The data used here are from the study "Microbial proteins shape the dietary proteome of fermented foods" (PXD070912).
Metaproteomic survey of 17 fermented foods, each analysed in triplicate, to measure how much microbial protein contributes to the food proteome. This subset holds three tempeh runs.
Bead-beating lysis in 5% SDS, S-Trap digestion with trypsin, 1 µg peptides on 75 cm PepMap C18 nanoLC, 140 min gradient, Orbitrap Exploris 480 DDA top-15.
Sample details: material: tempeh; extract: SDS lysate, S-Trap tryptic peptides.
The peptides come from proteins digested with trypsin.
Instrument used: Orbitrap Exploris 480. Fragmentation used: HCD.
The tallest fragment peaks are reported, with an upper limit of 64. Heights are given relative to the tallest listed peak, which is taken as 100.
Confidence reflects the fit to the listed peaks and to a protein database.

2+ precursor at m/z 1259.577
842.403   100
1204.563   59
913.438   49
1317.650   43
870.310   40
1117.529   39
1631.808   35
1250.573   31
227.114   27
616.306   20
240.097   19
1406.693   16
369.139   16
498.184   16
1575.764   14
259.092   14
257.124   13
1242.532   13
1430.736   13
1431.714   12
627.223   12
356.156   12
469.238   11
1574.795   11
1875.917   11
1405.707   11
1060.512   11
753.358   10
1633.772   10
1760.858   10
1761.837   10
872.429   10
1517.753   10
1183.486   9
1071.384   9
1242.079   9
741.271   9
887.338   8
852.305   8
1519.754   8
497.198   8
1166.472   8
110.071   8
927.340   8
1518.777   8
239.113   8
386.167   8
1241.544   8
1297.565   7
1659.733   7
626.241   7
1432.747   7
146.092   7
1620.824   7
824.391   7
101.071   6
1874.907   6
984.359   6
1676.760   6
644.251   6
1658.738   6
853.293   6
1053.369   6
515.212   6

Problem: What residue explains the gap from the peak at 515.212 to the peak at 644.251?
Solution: The spacing of 129.039 matches glutamate (E), whose residue mass is 129.043.

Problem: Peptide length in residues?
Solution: A total of 23 residues.

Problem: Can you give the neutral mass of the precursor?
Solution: It comes to 2517.139 Da, via (m/z − 1.00728) × 2.

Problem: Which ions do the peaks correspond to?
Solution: 101.07 a1, 110.07 H immonium, 227.11 y2, 239.11 b2-18, 240.10 b2-17, 257.12 b2, 259.09 internal EE, 356.16 y3, 369.14 b3-17, 386.17 b3, 469.24 y4, 497.20 b4-18, 498.18 b4-17, 515.21 b4, 616.31 y5, 626.24 b5-18, 627.22 b5-17, 644.25 b5, 741.27 b6-17, 753.36 internal PEFLEH, 824.39 y7-18, 842.40 y7, 870.31 b7-17, 887.34 b7, 913.44 y8, 927.34 b8-17, 984.36 b9-17, 1060.51 y9, 1071.38 b10-17, 1117.53 y10, 1183.49 b11-18, 1204.56 y11, 1250.57 parent-18^2+, 1297.57 b12-17, 1317.65 y12, 1430.74 y13, 1517.75 y14, 1574.80 y15, 1631.81 y16, 1658.74 b16-18, 1659.73 b16-17, 1676.76 b16, 1760.86 y17, 1874.91 y18, 1875.92 y18 isotope

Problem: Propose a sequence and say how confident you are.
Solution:
* QQEEENEGGSILSGFAPEFLEHA, probability 0.99